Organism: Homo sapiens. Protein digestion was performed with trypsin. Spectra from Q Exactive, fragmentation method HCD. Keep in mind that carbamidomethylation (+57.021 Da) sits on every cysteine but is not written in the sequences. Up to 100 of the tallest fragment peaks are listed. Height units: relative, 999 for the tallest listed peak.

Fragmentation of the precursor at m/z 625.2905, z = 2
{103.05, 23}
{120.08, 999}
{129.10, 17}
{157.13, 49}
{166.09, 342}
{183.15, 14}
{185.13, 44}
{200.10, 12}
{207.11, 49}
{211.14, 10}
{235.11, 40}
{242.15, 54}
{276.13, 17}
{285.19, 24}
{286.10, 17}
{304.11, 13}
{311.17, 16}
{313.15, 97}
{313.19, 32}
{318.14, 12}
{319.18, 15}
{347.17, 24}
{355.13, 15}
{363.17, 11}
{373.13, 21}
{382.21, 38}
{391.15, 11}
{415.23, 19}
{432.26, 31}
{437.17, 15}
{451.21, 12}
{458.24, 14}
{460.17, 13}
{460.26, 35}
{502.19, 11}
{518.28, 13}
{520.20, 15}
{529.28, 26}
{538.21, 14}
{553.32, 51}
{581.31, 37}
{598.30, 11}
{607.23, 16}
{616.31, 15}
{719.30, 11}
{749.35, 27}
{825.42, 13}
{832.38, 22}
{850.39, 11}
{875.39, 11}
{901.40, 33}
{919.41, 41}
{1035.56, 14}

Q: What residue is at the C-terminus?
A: The residue is phenylalanine (F).

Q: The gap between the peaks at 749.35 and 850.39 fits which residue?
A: Peak-to-peak difference 101.04; matches threonine (T), residue mass 101.05.

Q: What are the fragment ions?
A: 166.09: y1; 313.15: y2; 185.13: b2; 242.15: b3; 313.19: b4; 460.26: b5; 749.35: b8; 850.39: b9; 529.28: b6-H2O; 616.31: b7-H2O; 832.38: b9-H2O; 919.41: b10-H2O; 157.13: a2; 285.19: a4; 432.26: a5; 200.10: internal AGA; 207.11: internal FS-CO; 235.11: internal FS; 276.13: internal GAF; 286.10: internal SDT-H2O; 304.11: internal SDT; 347.17: internal AGAF; 363.17: internal GAFS; 391.15: internal SSDT; 437.17: internal FSSD; 120.08: imm(F)

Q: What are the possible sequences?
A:
1) LAGAFSSDTSFF, probability 99%

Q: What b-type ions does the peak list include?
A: b2, b3, b4, b5, b8 and b9.

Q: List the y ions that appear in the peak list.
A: y1 and y2.

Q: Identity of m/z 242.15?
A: The signal at m/z 242.15 corresponds to b3, namely the first 3 residues (LAG), charge 1+.

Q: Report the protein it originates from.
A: Rab3 GTPase-activating protein catalytic subunit (RAB3GAP1, Q15042), residues 970 to 981.